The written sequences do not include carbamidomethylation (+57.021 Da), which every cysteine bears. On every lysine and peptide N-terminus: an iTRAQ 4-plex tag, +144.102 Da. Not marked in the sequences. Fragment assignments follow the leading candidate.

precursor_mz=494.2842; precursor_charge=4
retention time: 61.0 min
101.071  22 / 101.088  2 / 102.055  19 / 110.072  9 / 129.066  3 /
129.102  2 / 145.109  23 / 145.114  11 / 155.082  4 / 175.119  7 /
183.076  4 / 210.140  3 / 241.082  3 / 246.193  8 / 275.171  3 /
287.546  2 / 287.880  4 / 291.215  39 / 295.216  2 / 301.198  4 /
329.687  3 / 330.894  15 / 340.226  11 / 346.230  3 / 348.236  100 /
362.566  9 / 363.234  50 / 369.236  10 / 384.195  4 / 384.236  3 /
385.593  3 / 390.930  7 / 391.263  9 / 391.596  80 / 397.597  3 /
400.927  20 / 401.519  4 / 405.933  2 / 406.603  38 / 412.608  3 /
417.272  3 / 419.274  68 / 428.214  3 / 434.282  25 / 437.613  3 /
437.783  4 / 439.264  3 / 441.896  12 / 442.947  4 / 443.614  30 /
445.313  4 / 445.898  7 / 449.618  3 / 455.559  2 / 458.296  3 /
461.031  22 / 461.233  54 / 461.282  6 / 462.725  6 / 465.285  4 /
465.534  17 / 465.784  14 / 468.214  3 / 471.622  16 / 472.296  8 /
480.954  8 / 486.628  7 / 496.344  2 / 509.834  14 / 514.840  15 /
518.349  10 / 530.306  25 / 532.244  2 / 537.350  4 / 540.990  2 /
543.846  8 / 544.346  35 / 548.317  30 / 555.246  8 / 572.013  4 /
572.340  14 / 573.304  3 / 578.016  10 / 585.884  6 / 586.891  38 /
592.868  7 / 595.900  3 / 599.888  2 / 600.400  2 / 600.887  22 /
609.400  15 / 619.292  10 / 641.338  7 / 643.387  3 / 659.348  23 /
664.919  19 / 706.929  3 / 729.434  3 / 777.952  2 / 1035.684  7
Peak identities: 101.071 Q immonium | 102.055 E immonium | 145.109 whole tag | 210.140 y3++ | 291.215 y1 | 329.687 y5-H2O++ | 340.226 b5+++ | 348.236 y2 | 419.274 y3 | 445.313 b4++ | 509.834 b5++ | 530.306 y4-H2O | 544.346 b6-H3PO4++ | 548.317 y4 | 600.400 b3-NH3 | 600.887 b7-H3PO4++ | 659.348 y5-NH3 | 664.919 b8-H3PO4++ | 729.434 b9-H3PO4++
First choice: LKSKES[+79.9663]LQEAGK [secure, 98%]
Modifications: phosphorylation on S6
Chemical formula: C72[13C]12H149N20[15N]4O27P
Protein match: Monocarboxylate transporter 1 (Slc16a1, P53986)
Position in protein: 208-219
Measured neutral mass: 1973.108 Da
Residues whose order the peaks leave open: L1-K4, S6-Q8

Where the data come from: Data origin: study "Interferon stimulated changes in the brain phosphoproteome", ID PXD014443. Species: Mus musculus. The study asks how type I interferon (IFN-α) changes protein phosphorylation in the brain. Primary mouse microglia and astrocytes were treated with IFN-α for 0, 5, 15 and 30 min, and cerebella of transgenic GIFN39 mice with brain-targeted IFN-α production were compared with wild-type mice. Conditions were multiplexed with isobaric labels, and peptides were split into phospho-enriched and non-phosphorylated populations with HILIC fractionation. Sample conditions: material: primary astrocytes; extract: singly phosphorylated peptides; fraction: 2. The peptides result from digestion with trypsin. The instrument was Q Exactive.